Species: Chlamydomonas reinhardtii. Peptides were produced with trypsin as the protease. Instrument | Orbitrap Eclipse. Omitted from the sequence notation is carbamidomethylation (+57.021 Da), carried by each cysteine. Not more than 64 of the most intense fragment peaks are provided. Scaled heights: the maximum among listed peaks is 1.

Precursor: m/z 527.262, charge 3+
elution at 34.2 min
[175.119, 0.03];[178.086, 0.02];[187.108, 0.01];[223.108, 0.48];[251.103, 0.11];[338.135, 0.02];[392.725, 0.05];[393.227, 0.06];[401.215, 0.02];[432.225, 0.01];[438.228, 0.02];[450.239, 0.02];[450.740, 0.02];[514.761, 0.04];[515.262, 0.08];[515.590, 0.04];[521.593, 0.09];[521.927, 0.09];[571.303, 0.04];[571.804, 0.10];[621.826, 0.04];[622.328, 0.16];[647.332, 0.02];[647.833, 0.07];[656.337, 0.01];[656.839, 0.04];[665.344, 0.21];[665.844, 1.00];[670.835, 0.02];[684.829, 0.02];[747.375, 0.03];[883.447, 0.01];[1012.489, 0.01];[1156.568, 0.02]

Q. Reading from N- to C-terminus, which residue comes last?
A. Arginine, written R.

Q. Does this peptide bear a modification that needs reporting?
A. No.

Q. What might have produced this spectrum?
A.
- SYSTLEDAGRVPER	99%

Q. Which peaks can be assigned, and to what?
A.
| m/z | ion |
|---|---|
| 175.119 | y1+ |
| 223.108 | a2+ |
| 251.103 | b2+ |
| 338.135 | b3+ |
| 392.725 | y7++ |
| 401.215 | y3+ |
| 450.239 | y8++ |
| 514.761 | y9++ |
| 571.303 | y10++ |
| 621.826 | y11++ |
| 656.337 | y12-H2O++ |
| 665.344 | y12++ |

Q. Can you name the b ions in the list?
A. b2 and b3.

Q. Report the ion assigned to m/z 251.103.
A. Ion b2+ is the peak at m/z 251.103: the first 2 residues (SY), charge 1+.

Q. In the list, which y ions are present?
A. y1, y3, y7, y8, y9, y10, y11 and y12.